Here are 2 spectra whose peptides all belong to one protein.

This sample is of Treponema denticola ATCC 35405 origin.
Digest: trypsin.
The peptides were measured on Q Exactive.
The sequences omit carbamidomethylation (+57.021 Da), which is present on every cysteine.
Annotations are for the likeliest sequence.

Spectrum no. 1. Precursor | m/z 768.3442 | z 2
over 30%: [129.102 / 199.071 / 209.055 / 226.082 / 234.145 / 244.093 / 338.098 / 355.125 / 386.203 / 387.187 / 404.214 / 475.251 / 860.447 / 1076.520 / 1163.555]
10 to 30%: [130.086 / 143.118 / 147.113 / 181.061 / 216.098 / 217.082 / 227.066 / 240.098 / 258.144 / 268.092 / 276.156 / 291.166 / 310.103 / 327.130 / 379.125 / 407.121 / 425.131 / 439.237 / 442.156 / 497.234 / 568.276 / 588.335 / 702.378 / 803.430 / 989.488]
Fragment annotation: 147.113 [y1 +K]; 276.156 [y2 +E]; 404.214 [y3 +Q]; 475.251 [y4 +A]; 588.335 [y5 +L]; 702.378 [y6 +N]; 803.430 [y7 +T]; 860.447 [y8 +G]; 989.488 [y9 +E]; 1076.520 [y10 +S]; 1163.555 [y11 +S]; 244.093 [b2 +EN]; 129.102 [y1-H2O]; 130.086 [y1-NH3]; 258.144 [y2-H2O]; 386.203 [y3-H2O]; 387.187 [y3-NH3]; 226.082 [b2-H2O]; 227.066 [b2-NH3]; 355.125 [b3-H2O]; 442.156 [b4-H2O]; 216.098 [a2]; 199.071 [internal-ES-H2O]; 217.082 [internal-ES]
Candidate: ENESSEGTNLAQEK, 99%

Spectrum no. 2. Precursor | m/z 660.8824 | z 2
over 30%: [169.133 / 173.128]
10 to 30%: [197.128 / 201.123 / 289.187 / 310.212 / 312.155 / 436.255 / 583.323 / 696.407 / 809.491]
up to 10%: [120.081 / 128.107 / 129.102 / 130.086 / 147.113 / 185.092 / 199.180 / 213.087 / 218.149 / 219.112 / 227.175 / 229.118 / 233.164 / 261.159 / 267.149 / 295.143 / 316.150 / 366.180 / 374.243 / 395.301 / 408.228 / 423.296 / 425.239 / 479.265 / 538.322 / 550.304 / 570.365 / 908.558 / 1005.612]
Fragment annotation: 147.113 [y1 +K]; 218.149 [y2 +A]; 289.187 [y3 +A]; 436.255 [y4 +F]; 583.323 [y5 +F]; 696.407 [y6 +L]; 809.491 [y7 +I]; 908.558 [y8 +V]; 1005.612 [y9 +P]; 201.123 [b2 +SL]; 316.150 [b3 +D]; 129.102 [y1-H2O]; 130.086 [y1-NH3]; 173.128 [a2]; 169.133 [internal-PV-CO]; 185.092 [internal-DP-CO]; 197.128 [internal-PV]; 199.180 [internal-IL-CO]; 213.087 [internal-DP]; 219.112 [internal-FA]; 227.175 [internal-IL]; 229.118 [internal-LD]; 233.164 [internal-LF-CO]; 261.159 [internal-LF]; 267.149 [internal-FF-CO]; 295.143 [internal-FF]; 310.212 [internal-PVI]; 312.155 [internal-DPV]; 366.180 [internal-FFA]; 374.243 [internal-ILF]; 408.228 [internal-LFF]; 423.296 [internal-PVIL]; 425.239 [internal-LDPV]; 479.265 [internal-LFFA]; 570.365 [internal-PVILF]; 120.081 [immonium F]
Candidate: SLDPVILFFAAK, 99%

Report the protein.
Lipoprotein, putative (TDE_1404, Q73MV3).

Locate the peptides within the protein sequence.
ENESSEGTNLAQEK (183-196), SLDPVILFFAAK (428-439).

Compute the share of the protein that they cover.
6%, that is 26 of 439 residues.